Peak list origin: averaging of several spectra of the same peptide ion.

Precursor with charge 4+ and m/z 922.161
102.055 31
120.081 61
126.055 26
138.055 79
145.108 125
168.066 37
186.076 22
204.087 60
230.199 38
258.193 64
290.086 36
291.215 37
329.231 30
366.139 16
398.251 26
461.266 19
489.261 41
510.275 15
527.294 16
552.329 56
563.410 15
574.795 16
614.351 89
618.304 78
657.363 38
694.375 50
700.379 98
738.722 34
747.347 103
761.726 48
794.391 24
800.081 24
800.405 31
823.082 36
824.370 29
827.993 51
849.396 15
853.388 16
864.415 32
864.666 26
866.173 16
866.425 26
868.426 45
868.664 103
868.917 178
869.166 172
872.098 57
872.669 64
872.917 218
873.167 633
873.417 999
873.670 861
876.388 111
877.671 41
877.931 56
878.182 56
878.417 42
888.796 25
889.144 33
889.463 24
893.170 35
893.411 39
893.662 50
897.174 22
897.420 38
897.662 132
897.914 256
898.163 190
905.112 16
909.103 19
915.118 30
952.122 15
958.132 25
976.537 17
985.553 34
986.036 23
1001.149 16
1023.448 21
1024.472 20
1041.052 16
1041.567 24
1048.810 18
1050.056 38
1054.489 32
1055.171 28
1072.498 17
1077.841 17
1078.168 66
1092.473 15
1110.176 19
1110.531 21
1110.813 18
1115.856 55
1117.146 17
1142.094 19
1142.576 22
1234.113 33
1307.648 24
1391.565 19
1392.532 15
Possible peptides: {"[iTRAQ4plex]-IAC[Carbamidomethyl]EEEFS[Phospho]DS[Phospho]DEEGEGGRK[iTRAQ4plex]NSSNFK[iTRAQ4plex]K[iTRAQ4plex]": "favoured, 70%", "[iTRAQ4plex]-IAC[Carbamidomethyl]EEEFS[Phospho]DSDEEGEGGRK[iTRAQ4plex]NS[Phospho]SNFK[iTRAQ4plex]K[iTRAQ4plex]": "outside chance, 10%", "[iTRAQ4plex]-IAC[Carbamidomethyl]EEEFS[Phospho]DSDEEGEGGRK[iTRAQ4plex]NSS[Phospho]NFK[iTRAQ4plex]K[iTRAQ4plex]": "outside chance, 10%"}
Localization is not certain.
Protein match: Histone deacetylase 1 (Hdac1, O09106); Species: Mus musculus
Peak identities (best match):
y1+ 291.215
y2+ 563.410
y11++ 827.993
y11+++ 552.329
y13+++ 614.351
y14+++ 657.363
y15++ 1050.056
y15+++ 700.379
y16+++ 738.722
y17+++ 794.391
b1+ 258.193
b2+ 329.231
b3+ 489.261
b4+ 618.304
b5+ 747.347
b6+ 876.388
y14-H2O++ 976.537
y15-H2O++ 1041.052
y17-H3PO4++ 1142.094
b8-H3PO4+ 1092.473
a1+ 230.199
a3+ 461.266
precursor-H3PO4++++ 897.662
imm E 102.055
imm F 120.081
whole tag 145.108
precursor-H3PO4++++ isotope 897.914
precursor-H3PO4++++ 2nd isotope 898.163
y15-H2O++ isotope 1041.567

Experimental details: Taxon: Mus musculus. Note that fragmentation was by HCD.